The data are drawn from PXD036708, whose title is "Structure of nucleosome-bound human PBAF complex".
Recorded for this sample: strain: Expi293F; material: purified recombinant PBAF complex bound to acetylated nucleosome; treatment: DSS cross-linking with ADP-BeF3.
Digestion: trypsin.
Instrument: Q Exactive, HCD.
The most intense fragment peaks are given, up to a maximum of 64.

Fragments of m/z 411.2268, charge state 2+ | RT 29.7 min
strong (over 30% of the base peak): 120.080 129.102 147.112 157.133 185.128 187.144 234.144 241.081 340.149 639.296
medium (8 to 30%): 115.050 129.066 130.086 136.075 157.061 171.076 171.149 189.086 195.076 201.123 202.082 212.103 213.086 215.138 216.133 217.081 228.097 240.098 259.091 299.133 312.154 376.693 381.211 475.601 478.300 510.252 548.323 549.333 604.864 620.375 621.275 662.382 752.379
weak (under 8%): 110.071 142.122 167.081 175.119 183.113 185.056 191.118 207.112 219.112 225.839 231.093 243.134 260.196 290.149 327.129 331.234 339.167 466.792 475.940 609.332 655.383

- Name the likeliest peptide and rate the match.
  SNAAFALK
Match probability: 0.99

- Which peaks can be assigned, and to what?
  immonium F (120.080), y1-H2O+ (129.102), y1+ (147.112), y1-NH3+ (130.086), b2+ (202.082), y6+ (620.375), y4+ (478.300), y5+ (549.333), b2-NH3+ (185.056), y3+ (331.234), y2+ (260.196), b4-NH3+ (327.129)

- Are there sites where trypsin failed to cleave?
  No missed sites.